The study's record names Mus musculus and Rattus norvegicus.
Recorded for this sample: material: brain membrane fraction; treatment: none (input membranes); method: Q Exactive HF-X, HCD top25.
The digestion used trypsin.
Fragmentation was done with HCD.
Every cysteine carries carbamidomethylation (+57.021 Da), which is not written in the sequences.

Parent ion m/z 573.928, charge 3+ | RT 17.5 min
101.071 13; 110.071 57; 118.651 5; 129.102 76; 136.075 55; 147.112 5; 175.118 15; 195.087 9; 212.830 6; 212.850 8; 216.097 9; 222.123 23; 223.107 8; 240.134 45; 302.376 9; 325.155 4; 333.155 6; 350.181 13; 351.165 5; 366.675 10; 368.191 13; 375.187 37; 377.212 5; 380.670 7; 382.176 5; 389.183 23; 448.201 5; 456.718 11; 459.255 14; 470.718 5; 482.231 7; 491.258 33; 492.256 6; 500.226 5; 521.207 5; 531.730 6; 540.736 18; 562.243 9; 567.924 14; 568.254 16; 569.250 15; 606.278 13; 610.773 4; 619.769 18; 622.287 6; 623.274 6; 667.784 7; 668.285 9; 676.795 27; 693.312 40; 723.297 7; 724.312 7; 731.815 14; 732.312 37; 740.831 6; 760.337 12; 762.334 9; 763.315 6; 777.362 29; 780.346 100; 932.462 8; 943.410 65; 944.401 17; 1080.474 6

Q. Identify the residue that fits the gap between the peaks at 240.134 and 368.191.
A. The distance between the peaks is 128.057, which fits the residue mass of glutamine (Q), 128.059.

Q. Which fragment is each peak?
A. y1 at 175.118, y3 at 377.212, y4 at 491.258, y5 at 606.278, y6 at 693.312, y7 at 780.346, y8 at 943.410, y9 at 1080.474, y9(2+) at 540.736, y10(2+) at 569.250, y11(2+) at 619.769, y12(2+) at 676.795, y13(2+) at 740.831, b2 at 240.134, b3 at 368.191, b4 at 482.231, b7 at 777.362, b7(2+) at 389.183, b8(2+) at 470.718, y7-18 at 762.334, y7-17 at 763.315, y9-18(2+) at 531.730, y11-18(2+) at 610.773, y12-18(2+) at 667.784, y12-17(2+) at 668.285, y13-18(2+) at 731.815, y13-17(2+) at 732.312, b2-18 at 222.123, b2-17 at 223.107, b3-18 at 350.181, b3-17 at 351.165, b6-18 at 622.287, b6-17 at 623.274, b7-17 at 760.337, b7-17(2+) at 380.670, precursor-18(3+) at 567.924, precursor-17(3+) at 568.254, int. GH at 195.087, int. NT at 216.097, immonium Q at 101.071, immonium H at 110.071, immonium Y at 136.075, y4 iso1 at 492.256, y8 iso1 at 944.401

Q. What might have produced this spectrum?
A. [Gln->pyro-Glu]-QKQNTGHYSSDNTTR
Reliability: high, 99%
Lower-ranked matches: -